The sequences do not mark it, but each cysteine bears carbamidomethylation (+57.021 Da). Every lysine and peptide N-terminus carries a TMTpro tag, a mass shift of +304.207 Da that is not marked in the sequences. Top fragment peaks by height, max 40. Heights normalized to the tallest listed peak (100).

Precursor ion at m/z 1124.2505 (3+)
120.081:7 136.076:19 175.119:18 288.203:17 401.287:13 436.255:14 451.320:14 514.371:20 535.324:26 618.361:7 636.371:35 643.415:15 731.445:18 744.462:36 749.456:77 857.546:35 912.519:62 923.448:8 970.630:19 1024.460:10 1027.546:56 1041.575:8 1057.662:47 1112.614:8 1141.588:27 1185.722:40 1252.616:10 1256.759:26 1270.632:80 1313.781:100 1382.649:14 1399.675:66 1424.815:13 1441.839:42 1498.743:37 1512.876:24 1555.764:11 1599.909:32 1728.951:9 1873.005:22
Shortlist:
* MVTLYDNEEVGSESAQGAQSLLTELILR 0.99
Modifications: only the fixed ones
Formula: C139[13C]7H241N35[15N]2O51S
Monoisotopic mass: 3369.7298 Da
Precursor mass error: -0.1 ppm
Bonds covered: 27 of 27
Protein match: Aspartyl aminopeptidase (Dnpep, A6JW17)
Location: 299-326
Taxon: Rattus norvegicus
Order not shown by the fragments: none
Identified fragments:
136.076  imm(Y)
175.119  y1
288.203  y2
401.287  y3
436.255  b1
514.371  y4
535.324  b2
618.361  b3-H2O
636.371  b3
643.415  y5
731.445  b4-H2O
744.462  y6
749.456  b4
857.546  y7
912.519  b5
970.630  y8
1027.546  b6
1057.662  y9
1141.588  b7
1185.722  y10
1252.616  b8-H2O
1256.759  y11
1270.632  b8
1313.781  y12
1382.649  b9-NH3
1399.675  b9
1424.815  y13-NH3
1441.839  y13
1498.743  b10
1512.876  y14
1555.764  b11
1599.909  y15
1728.951  y16
1873.005  y18

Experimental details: The sample was taken from Rattus norvegicus. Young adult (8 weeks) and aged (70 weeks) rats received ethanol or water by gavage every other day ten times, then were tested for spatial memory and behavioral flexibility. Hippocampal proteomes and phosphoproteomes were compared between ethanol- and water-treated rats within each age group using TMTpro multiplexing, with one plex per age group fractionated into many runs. Sample details: material: hippocampus; time: young adult (8 weeks old at start); tmt mix: ethanol gavage and water gavage rats; fraction: 2. Enzymatic digestion was performed using trypsin. Instrument used: Q Exactive HF.